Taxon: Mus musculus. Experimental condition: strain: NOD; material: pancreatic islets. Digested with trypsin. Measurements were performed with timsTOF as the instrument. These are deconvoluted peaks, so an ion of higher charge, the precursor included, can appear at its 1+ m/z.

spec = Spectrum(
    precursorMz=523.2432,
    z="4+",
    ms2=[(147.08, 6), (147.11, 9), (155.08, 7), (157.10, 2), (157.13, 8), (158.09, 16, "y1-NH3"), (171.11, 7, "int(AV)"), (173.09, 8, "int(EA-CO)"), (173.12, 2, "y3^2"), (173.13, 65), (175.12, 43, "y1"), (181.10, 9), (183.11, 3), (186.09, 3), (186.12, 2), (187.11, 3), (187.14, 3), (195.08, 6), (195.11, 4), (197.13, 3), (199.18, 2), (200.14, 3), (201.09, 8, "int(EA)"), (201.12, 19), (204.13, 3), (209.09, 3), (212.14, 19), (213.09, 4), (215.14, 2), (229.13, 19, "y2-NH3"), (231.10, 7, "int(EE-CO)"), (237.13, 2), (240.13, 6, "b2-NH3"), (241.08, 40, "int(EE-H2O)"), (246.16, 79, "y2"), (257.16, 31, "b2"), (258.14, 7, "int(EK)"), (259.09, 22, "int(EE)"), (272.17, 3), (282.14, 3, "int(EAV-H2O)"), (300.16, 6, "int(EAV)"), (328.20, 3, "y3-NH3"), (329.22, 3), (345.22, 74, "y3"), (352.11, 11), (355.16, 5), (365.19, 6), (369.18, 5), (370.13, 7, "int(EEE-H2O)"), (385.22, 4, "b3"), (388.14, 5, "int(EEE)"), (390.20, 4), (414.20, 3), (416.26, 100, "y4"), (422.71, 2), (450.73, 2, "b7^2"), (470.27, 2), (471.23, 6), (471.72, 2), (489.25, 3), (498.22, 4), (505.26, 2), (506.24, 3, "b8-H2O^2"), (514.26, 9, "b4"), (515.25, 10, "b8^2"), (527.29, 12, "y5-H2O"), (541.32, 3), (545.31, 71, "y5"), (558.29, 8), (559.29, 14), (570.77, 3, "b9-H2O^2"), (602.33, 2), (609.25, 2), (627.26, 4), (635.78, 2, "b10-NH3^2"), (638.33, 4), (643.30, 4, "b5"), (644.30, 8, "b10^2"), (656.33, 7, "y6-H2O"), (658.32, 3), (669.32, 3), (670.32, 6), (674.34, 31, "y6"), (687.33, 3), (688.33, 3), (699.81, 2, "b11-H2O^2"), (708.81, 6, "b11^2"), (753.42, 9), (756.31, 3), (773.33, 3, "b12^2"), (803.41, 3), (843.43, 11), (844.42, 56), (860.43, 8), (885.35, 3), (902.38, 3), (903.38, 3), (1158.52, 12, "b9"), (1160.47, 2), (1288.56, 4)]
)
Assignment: (+57.02)-AKQEEKEEEEEEEAVAR (fair, 70%)
Measured neutral mass: 2088.944 Da